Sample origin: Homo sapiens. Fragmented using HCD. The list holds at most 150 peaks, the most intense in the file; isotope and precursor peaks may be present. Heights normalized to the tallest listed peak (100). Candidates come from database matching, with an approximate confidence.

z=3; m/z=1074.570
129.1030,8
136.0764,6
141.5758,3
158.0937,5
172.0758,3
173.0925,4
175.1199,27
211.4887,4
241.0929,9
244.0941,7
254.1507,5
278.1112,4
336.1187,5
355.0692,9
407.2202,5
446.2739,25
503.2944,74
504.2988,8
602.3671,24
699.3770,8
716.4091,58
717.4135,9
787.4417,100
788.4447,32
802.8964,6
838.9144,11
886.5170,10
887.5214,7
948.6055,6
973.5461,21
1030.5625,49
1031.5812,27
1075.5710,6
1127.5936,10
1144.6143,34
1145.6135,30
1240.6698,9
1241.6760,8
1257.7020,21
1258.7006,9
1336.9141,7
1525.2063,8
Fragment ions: [(175.12, "y1"), (446.27, "y4"), (503.29, "y5"), (602.37, "y6"), (716.41, "y7"), (787.44, "y8"), (886.52, "y9"), (973.55, "y10"), (1030.56, "y11"), (1144.61, "y12"), (1257.70, "y13"), (158.09, "y1-NH3"), (699.38, "y7-NH3"), (1127.59, "y12-NH3"), (1240.67, "y13-NH3"), (173.09, "internal-TA"), (504.30, "y5 isotope"), (717.41, "y7 isotope"), (788.44, "y8 isotope"), (887.52, "y9 isotope"), (1145.61, "y12 isotope"), (1241.68, "y13-NH3 isotope"), (1258.70, "y13 isotope")]
Assignment: GELC[Carbamidomethyl]LSM[Oxidation]ASFLKGITAAVVINGSVANVGGTLR - probable, 90%
Mods: carbamidomethylation on C4 and oxidation on M7
Share of listed intensity explained: 81%
Protein: Acyl-coenzyme A thioesterase 1 (ACOT1, Q86TX2)
Protein positions: 235-266
Taxon: Homo sapiens
Neutral mass: 3220.688 Da